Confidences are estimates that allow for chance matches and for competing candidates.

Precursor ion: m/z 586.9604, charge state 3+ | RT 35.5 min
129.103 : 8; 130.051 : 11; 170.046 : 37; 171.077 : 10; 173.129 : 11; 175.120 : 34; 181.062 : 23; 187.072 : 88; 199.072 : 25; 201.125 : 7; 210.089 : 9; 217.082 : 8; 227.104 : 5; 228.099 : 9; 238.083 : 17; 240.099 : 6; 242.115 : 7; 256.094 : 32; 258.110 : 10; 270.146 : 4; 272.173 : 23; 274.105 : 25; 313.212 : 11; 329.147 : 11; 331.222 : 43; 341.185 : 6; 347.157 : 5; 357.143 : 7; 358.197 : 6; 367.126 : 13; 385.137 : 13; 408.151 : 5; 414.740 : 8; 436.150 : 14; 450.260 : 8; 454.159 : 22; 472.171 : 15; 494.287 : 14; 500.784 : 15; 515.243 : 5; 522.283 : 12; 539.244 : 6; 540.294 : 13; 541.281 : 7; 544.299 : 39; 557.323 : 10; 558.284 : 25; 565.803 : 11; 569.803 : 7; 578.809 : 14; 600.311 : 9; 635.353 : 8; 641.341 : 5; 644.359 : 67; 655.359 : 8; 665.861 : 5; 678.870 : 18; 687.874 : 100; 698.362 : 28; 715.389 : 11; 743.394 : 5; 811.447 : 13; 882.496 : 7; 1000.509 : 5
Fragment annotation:
ion	m/z
y1+ +R	175.120
y2+ +R	331.222
y4+ +PE	557.323
y6+ +GT	715.389
y6++	358.197
y7++ +L	414.740
y8++ +A	450.260
y9++ +T	500.784
y10++ +S	544.299
y12++ +LS	644.359
y13++ +S	687.874
b2+ +(-17.03)-QS	199.072
b3+ +G	256.094
b4+ +E	385.137
b5+ +S	472.171
y2-H2O+	313.212
y4-NH3+	540.294
y5-NH3+	641.341
y6-NH3+	698.362
y7-NH3+	811.447
y11-H2O++	578.809
y12-H2O++	635.353
y13-H2O++	678.870
y14-H2O++	743.394
b2-H2O+	181.062
b3-H2O+	238.083
b4-H2O+	367.126
b5-H2O+	454.159
a2+	171.077
a3+	228.099
a4+	357.143
internal-SL-CO	173.129
internal-GE	187.072
internal-SL	201.125
internal-ES	217.082
internal-PE	227.104
internal-SGE	274.105
internal-SSTA	347.157
Possible peptides:
* (-17.03)-QSGESLSSTALGTPERR, probability 0.99
Modified residues: cyclisation to pyroglutamate on the N-terminus | Precursor mass error: +2.8 ppm | Backbone bonds with an ion: 12 of 16 | Taxon: Homo sapiens | Observed mass: 1757.859 Da

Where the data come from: Sample from Homo sapiens. The peptides result from digestion with trypsin. The data were collected using HCD fragmentation.